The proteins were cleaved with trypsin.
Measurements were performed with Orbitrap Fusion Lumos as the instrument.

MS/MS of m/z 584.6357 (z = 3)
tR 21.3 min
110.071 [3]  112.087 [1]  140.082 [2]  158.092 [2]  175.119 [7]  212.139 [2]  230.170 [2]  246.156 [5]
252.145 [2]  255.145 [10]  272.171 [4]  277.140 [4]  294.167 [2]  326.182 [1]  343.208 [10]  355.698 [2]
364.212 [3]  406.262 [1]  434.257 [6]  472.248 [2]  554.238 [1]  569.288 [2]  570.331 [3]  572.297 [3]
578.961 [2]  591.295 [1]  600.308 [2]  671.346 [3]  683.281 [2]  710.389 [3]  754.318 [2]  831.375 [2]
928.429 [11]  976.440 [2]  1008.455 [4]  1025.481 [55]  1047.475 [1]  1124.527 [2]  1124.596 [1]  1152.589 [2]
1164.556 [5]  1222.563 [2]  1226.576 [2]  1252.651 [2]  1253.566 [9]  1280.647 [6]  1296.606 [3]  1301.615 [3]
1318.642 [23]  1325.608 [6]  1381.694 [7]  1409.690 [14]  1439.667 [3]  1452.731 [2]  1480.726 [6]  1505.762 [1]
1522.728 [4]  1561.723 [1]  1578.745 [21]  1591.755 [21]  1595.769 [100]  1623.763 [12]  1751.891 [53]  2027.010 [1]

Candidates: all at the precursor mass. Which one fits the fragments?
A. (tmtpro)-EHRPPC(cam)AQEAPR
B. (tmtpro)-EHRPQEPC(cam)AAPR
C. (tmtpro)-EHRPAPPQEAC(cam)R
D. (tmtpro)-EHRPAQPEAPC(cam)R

Candidate A: (tmtpro)-EHRPPC(cam)AQEAPR. Totals of matched b and y ions: 17 for A, 11 for B, 7 for C and 7 for D.

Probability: 0.99
Ion assignments: immonium H = 110.071, immonium R-NH3 = 112.087, y1-NH3 = 158.092, y1 = 175.119, y2-NH3 = 255.145, y2 = 272.171, int(HR) = 294.167, y3-NH3 = 326.182, y3 = 343.208, b3-NH3^2 = 355.698, b3^2 = 364.212, a1 = 406.262, b1 = 434.257, y4 = 472.248, int(PPC(cam)AQ) = 554.238, precursor-NH3^3 = 578.961, y10^2 = 591.295, y5 = 600.308, y6 = 671.346, int(PPC(cam)AQE) = 683.281, b3-NH3 = 710.389, y7 = 831.375, y8 = 928.429, y9-NH3 = 1008.455, y9 = 1025.481, a7 = 1124.596, b7 = 1152.589, y10-NH3 = 1164.556, a8 = 1252.651, b8 = 1280.647, y11-NH3 = 1301.615, y11 = 1318.642, a9 = 1381.694, b9 = 1409.690, a10 = 1452.731, b10 = 1480.726, precursor = 1751.891